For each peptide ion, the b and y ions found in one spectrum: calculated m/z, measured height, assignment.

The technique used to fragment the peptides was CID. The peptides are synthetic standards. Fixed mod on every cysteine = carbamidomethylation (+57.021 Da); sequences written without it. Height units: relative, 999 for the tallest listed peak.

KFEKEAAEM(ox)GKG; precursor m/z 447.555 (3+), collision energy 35
131.081|1 <y3^2+>
203.110|1 <b3^2+>
204.134|6 <y2>
204.599|6 <y4^2+>
261.156|24 <y3>
267.158|4 <b4^2+>
269.121|7 <y5^2+>
276.171|10 <b2>
304.639|16 <y6^2+>
331.679|21 <b5^2+>
340.158|13 <y7^2+>
367.198|25 <b6^2+>
402.716|17 <b7^2+>
405.213|42 <b3>
408.191|58 <y4>
467.237|18 <b8^2+>
468.726|64 <y9^2+>
533.248|145 <y10^2+>
533.308|145 <b4>
537.234|88 <y5>
540.755|15 <b9^2+>
569.266|50 <b10^2+>
606.782|999 <y11^2+>
608.271|97 <y6>
633.313|15 <b11^2+>
662.351|8 <b5>
679.308|58 <y7>
733.388|10 <b6>
804.425|4 <b7>
808.351|27 <y8>
933.468|2 <b8>
936.445|9 <y9>
1065.488|1 <y10>
1080.503|1 <b9>
1137.525|1 <b10>

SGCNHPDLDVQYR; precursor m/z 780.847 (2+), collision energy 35
305.091|10 <b3>
327.127|2 <b6^2+>
338.182|22 <y2>
384.640|5 <b7^2+>
397.214|13 <y6^2+>
419.134|11 <b4>
441.182|6 <b8^2+>
466.241|41 <y3>
503.254|14 <y8^2+>
548.230|14 <b10^2+>
556.193|326 <b5>
565.309|372 <y4>
571.783|34 <y9^2+>
612.259|10 <b11^2+>
628.805|39 <y10^2+>
653.246|19 <b6>
680.336|66 <y5>
693.791|5 <b12^2+>
708.820|61 <y11^2+>
737.331|28 <y12^2+>
768.273|93 <b7>
793.420|151 <y6>
881.357|36 <b8>
908.447|56 <y7>
996.384|252 <b9>
1005.500|999 <y8>
1095.452|46 <b10>
1142.559|59 <y9>
1223.511|41 <b11>
1256.602|10 <y10>
1386.574|27 <b12>

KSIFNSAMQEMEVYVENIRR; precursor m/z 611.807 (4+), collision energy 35
175.119|8 <y1>
216.134|5 <b2>
222.656|3 <y3^2+>
229.801|2 <y5^3+>
262.824|4 <y6^3+>
295.668|4 <b5^2+>
317.179|6 <y7^3+>
329.218|20 <b3>
331.220|17 <y2>
339.184|51 <b6^2+>
344.198|14 <y5^2+>
350.201|5 <y8^3+>
374.703|75 <b7^2+>
393.733|49 <y6^2+>
436.896|41 <y10^3+>
440.223|70 <b8^2+>
444.304|10 <y3>
475.264|142 <y7^2+>
476.287|100 <b4>
479.910|32 <y11^3+>
504.253|143 <b9^2+>
522.596|356 <y12^3+>
524.799|185 <y8^2+>
558.347|54 <y4>
566.276|460 <y13^3+>
568.774|292 <b10^2+>
589.320|340 <y9^2+>
590.330|197 <b5>
634.294|68 <b11^2+>
654.840|653 <y10^2+>
656.980|53 <y16^3+>
677.362|122 <b6>
687.390|13 <y5>
698.815|38 <b12^2+>
706.003|24 <y17^3+>
719.361|831 <y11^2+>
743.698|21 <y18^3+>
748.350|381 <b13^2+>
748.399|381 <b7>
757.370|11 <b19^3+>
772.709|36 <y19^3+>
783.391|999 <y12^2+>
786.458|14 <y6>
848.911|885 <y13^2+>
879.415|123 <b15^2+>
879.439|123 <b8>
884.429|78 <y14^2+>
927.945|28 <y15^2+>
943.937|2 <b16^2+>
949.521|5 <y7>
984.967|7 <y16^2+>
1007.498|26 <b9>
1048.590|5 <y8>
1057.500|2 <b18^2+>
1058.501|3 <y17^2+>
1115.043|1 <y18^2+>
1135.551|1 <b19^2+>
1136.541|12 <b10>
1158.559|1 <y19^2+>
1267.581|1 <b11>
1308.673|1 <y10>

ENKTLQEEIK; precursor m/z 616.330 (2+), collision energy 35
244.093|38 <b2>
260.197|411 <y2>
372.188|67 <b3>
389.239|147 <y3>
430.740|5 <y7^2+>
473.235|88 <b4>
486.735|52 <b8^2+>
494.787|474 <y8^2+>
518.282|199 <y4>
543.277|81 <b9^2+>
551.809|916 <y9^2+>
586.320|104 <b5>
646.341|283 <y5>
714.378|33 <b6>
759.425|449 <y6>
843.421|99 <b7>
860.472|999 <y7>
972.463|327 <b8>
988.567|133 <y8>
1085.547|160 <b9>
1102.610|2 <y9>

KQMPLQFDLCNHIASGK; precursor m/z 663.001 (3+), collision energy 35
204.134|11 <y2>
238.147|3 <y5^2+>
243.131|8 <b4^2+>
257.161|24 <b2>
291.166|80 <y3>
362.203|120 <y4>
363.698|56 <y7^2+>
363.702|56 <b6^2+>
388.201|139 <b3>
437.236|28 <b7^2+>
443.714|68 <y8^2+>
475.287|106 <y5>
485.254|35 <b4>
500.256|317 <y9^2+>
551.292|55 <b9^2+>
557.769|31 <y10^2+>
598.338|102 <b5>
612.346|138 <y6>
631.303|318 <y11^2+>
631.307|318 <b10^2+>
688.328|31 <b11^2+>
695.333|90 <y12^2+>
726.389|241 <y7>
726.397|241 <b6>
751.875|80 <y13^2+>
756.858|146 <b12^2+>
800.401|999 <y14^2+>
813.400|180 <b13^2+>
848.919|128 <b14^2+>
865.921|703 <y15^2+>
873.465|68 <b7>
886.420|194 <y8>
892.435|120 <b15^2+>
920.945|232 <b16^2+>
929.951|424 <y16^2+>
988.492|205 <b8>
999.504|76 <y9>
1101.576|43 <b9>
1114.531|100 <y10>
1261.599|71 <y11>
1261.607|71 <b10>
1375.650|5 <b11>
1389.658|1 <y12>
1599.795|16 <y14>
1696.830|2 <b14>

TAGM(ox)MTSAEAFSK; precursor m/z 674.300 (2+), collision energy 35
230.114|102 <b3>
234.145|188 <y2>
326.669|8 <y6^2+>
377.149|151 <b4>
381.213|227 <y3>
452.250|348 <y4>
486.229|44 <y9^2+>
508.189|181 <b5>
559.746|166 <y10^2+>
581.293|244 <y5>
588.257|883 <y11^2+>
609.237|99 <b6>
623.776|137 <y12^2+>
652.330|381 <y6>
696.269|23 <b7>
739.362|614 <y7>
767.306|37 <b8>
840.410|999 <y8>
896.349|112 <b9>
967.386|99 <b10>
971.450|712 <y9>
1114.454|228 <b11>
1118.486|108 <y10>
1175.507|499 <y11>
1201.486|37 <b12>
1246.544|5 <y12>